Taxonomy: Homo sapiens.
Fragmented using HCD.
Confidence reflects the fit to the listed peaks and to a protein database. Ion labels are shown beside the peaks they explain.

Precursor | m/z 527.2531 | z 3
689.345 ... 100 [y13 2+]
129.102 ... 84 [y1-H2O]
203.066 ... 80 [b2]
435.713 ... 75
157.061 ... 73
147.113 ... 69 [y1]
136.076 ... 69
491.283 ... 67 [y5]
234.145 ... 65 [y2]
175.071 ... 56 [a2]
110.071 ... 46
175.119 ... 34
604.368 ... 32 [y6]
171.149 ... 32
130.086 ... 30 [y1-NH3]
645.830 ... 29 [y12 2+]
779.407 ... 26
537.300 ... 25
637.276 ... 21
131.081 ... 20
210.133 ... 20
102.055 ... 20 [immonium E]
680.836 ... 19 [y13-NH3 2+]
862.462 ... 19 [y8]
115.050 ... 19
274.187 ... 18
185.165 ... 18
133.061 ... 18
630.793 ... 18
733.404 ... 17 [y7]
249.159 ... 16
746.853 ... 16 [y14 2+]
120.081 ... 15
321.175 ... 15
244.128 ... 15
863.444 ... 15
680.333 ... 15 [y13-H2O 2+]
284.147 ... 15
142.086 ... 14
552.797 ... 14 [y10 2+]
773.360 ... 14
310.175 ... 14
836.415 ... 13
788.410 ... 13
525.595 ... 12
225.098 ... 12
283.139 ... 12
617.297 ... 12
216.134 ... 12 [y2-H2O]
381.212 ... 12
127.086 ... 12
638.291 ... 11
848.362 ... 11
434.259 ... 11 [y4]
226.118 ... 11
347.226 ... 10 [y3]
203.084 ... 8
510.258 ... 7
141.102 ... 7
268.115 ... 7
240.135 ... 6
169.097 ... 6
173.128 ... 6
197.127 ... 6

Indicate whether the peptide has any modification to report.
None.

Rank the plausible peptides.
SDSGENKEEIGSLSK (99%)

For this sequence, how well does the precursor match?
The mass error is +0.1 ppm, as the calculated m/z is 527.2530.

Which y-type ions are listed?
y1, y2, y3, y4, y5, y6, y7, y8, y10, y12, y13 and y14.

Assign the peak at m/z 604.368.
Ion y6 is the peak at m/z 604.368: the last 6 residues (IGSLSK), charge 1+.

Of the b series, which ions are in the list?
b2.